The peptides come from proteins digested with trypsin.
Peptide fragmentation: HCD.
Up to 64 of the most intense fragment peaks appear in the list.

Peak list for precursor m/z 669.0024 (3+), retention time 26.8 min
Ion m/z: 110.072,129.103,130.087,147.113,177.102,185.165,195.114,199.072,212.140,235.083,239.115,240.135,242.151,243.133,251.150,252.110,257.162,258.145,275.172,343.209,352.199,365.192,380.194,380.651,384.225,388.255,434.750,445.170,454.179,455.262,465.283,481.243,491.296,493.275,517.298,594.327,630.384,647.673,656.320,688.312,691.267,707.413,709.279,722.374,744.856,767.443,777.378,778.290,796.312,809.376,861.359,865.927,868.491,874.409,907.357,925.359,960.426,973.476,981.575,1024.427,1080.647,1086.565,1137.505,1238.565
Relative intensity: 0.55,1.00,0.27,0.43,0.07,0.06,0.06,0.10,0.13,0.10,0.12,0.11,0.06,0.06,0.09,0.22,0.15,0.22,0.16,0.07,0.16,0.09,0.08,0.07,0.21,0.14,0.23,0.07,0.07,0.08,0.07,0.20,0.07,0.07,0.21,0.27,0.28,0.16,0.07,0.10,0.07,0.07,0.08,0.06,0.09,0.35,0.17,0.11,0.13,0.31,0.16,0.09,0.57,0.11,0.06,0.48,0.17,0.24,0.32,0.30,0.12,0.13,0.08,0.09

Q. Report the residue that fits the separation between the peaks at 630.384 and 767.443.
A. Between the peaks lies a gap of 137.059, matching histidine (H), for which the residue mass is 137.059.

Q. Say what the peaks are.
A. {"y1-H2O": 129.103, "y7": 868.491, "imm. H": 110.072, "b9": 925.359, "y1": 147.113, "y6": 767.443, "y8": 981.575, "b15++": 809.376, "b10": 1024.427, "y5": 630.384, "y1-NH3": 130.087, "y7++": 434.750, "y2-NH3": 258.145, "y6++": 384.225, "y4": 517.298, "internal THIE": 481.243, "b10-CH4SO": 960.426, "b9-CH4SO": 861.359, "precursor-CH4SO+++": 647.673, "internal ITH": 352.199, "y2": 275.172, "y2-H2O": 257.162, "y3": 388.255, "b2-CH4SO": 212.140, "b8": 796.312, "internal TH": 239.115, "y9": 1080.647, "b13++": 688.312, "b14++": 744.856, "b12": 1238.565, "internal HI": 251.150, "b16++": 865.927, "b7": 709.279, "b11": 1137.505, "internal HIE": 380.194, "internal ITHI": 465.283, "y8++": 491.296, "internal HIEI": 493.275, "b7-H2O": 691.267, "b9-H2O++": 454.179, "internal IQ": 242.151, "internal IE": 243.133, "b9-H2O": 907.357}

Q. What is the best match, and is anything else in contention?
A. {"KM[+15.9949]DSGSSSEVITHIEIQK": "very strong"}
Further peaks fit a co-eluting peptide: NHIVTEWDAPR (2+, m/z 669.33): b2 252.110, y3 343.209, b3 365.192, y7 874.409, y8 973.476, y9 1086.565